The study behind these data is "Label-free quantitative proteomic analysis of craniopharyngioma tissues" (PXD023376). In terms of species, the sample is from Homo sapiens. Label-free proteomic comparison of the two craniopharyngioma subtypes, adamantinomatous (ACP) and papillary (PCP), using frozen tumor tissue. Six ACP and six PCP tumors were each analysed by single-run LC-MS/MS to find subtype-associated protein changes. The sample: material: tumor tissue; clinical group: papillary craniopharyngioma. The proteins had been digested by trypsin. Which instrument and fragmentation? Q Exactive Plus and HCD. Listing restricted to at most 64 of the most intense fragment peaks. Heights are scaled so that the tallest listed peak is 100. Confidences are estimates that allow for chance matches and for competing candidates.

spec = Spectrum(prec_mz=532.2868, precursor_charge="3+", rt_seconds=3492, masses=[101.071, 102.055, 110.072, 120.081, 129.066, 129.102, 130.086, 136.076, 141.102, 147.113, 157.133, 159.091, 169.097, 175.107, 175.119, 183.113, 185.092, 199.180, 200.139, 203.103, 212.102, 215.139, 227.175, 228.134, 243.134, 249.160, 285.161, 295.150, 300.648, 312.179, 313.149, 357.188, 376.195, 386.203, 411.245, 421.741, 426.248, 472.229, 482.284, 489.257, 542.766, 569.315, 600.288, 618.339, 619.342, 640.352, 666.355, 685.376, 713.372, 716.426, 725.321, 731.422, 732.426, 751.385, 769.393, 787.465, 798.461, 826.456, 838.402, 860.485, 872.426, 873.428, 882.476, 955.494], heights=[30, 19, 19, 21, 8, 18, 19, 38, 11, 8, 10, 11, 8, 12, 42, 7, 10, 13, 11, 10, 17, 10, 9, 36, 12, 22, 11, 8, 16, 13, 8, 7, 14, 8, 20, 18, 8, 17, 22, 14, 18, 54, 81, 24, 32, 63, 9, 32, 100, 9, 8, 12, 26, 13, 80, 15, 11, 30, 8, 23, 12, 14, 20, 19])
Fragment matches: y1+ +R = 175.119; y2+ +H = 312.179; y3+ +V = 411.245; y4+ +A = 482.284; y5+ +S = 569.315; y5++ = 285.161; y6+ +A = 640.352; y7+ +E = 769.393; y8+ +L = 882.476; b3+ +RWE = 472.229; b4+ +Q = 600.288; b4++ = 300.648; b5+ +L = 713.372; b5++ = 357.188; b6+ +L = 826.456; b7+ +E = 955.494; y2-NH3+ = 295.150; y7-H2O+ = 751.385; y7-H2O++ = 376.195; a5+ = 685.376; a6+ = 798.461; internal-LL-CO = 199.180; internal-LE-CO = 215.139; internal-LL = 227.175; internal-LE = 243.134; Q immonium = 101.071; E immonium = 102.055; H immonium = 110.072; W immonium = 159.091
Best candidate: RWEQLLEASAVHR (firm)
Formula: C70H111N23O20
Calculated mass: 1593.8376 Da
Precursor mass error: +0.6 ppm
Backbone bonds with an ion: 10 of 12
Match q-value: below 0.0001
Protein match: Spectrin alpha chain, erythrocytic 1 (SPTA1, P02549)
Protein positions: 2016-2028
Protein's organism: Homo sapiens
Observed mass: 1593.839 Da